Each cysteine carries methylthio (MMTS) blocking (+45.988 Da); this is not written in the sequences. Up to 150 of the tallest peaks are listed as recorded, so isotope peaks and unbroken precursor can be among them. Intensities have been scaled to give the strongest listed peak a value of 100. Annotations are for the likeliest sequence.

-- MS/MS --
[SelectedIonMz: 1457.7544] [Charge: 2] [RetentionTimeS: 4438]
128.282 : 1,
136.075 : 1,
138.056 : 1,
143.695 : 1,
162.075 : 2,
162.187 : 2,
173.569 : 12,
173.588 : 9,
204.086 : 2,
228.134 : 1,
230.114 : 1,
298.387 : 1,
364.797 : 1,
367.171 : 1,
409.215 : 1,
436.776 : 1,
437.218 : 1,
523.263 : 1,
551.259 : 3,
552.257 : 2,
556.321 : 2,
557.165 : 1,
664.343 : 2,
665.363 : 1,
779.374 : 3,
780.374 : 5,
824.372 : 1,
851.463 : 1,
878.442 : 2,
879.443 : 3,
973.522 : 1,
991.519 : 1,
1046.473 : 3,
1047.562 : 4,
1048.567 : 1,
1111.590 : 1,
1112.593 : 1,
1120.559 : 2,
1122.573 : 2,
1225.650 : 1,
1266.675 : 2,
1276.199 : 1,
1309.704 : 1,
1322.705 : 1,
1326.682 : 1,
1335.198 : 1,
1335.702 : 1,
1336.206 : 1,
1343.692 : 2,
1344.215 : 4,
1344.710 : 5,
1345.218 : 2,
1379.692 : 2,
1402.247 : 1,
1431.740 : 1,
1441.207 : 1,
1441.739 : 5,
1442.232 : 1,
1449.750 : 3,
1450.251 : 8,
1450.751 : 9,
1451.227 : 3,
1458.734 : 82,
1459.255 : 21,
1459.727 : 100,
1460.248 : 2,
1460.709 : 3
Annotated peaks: b4 at 437.218, a5 at 523.263, b5 at 551.259, b6 at 664.343, b7 at 779.374, b8 at 878.442, b9-H2O at 973.522, b9 at 991.519, b10 at 1120.559
What it could be: {"LGEHNIN[Deamidated]VLEGNEQFIDAANIIKHPK": "strong"}
Modified residues: deamidation on N7
Elemental formula: C129H204N36O41
Error: -1.4 ppm
Explained intensity: 5%
Backbone bonds with an ion: 7 of 25
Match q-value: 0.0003
Taxon: Mus musculus
Neutral mass: 2913.494 Da

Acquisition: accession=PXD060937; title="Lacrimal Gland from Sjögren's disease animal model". Species sampled: Mus musculus. Recorded for this sample: material: lacrimal gland; strain: NOR/LtJ (NOD-derived); health: Sjögren's disease model (dry eye); time: 38 weeks of age; extract: urea lysate, S-Trap tryptic digest. The enzyme used for digestion was trypsin. Peptides were fragmented with HCD and the spectra were recorded on Orbitrap Fusion ETD.